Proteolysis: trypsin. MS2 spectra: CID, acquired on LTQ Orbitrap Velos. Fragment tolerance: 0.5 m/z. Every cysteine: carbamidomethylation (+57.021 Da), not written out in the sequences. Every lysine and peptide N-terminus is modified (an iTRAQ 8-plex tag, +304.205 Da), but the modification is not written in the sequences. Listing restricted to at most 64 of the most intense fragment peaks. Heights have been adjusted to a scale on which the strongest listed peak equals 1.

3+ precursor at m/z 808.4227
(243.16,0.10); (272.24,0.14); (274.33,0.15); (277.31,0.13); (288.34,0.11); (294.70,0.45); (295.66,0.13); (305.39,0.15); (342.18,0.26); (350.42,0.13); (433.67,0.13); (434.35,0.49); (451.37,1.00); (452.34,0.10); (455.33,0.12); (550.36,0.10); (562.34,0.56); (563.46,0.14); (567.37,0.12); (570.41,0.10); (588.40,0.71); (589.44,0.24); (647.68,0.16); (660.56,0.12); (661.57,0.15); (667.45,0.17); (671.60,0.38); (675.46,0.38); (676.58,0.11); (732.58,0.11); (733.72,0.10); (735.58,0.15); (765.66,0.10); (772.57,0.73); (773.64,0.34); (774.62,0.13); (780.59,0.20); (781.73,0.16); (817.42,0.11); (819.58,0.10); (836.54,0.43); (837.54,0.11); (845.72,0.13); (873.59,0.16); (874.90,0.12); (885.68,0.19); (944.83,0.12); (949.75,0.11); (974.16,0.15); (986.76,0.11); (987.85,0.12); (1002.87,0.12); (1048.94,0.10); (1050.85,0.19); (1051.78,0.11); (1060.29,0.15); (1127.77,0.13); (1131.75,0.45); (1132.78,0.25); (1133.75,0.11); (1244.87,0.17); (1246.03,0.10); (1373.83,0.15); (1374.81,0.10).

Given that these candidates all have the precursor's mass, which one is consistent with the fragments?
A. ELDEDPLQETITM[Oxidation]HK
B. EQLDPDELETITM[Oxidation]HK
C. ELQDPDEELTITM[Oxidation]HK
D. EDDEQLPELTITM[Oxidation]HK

B: EQLDPDELETITM[Oxidation]HK. Tally of matched b and y ions: 12 for A, 17 for B, 15 for C and 11 for D.

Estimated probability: 99%
Matched peaks:
* 294.70 = y2++
* 434.35 = b1+
* 451.37 = y1+
* 452.34 = y1+ isotope
* 562.34 = b2+
* 563.46 = b2+ isotope
* 570.41 = y2-H2O+
* 588.40 = y2+
* 589.44 = y2+ isotope
* 675.46 = b3+
* 676.58 = b3+ isotope
* 735.58 = y3+
* 772.57 = b4-H2O+
* 773.64 = b4-H2O+ isotope
* 817.42 = y11++
* 819.58 = y4-NH3+
* 836.54 = y4+
* 837.54 = y4+ isotope
* 874.90 = y12++
* 949.75 = y5+
* 1050.85 = y6+
* 1051.78 = y6+ isotope
* 1131.75 = b7+
* 1132.78 = b7+ isotope
* 1244.87 = b8+
* 1246.03 = b8+ isotope
* 1373.83 = b9+
* 1374.81 = b9+ isotope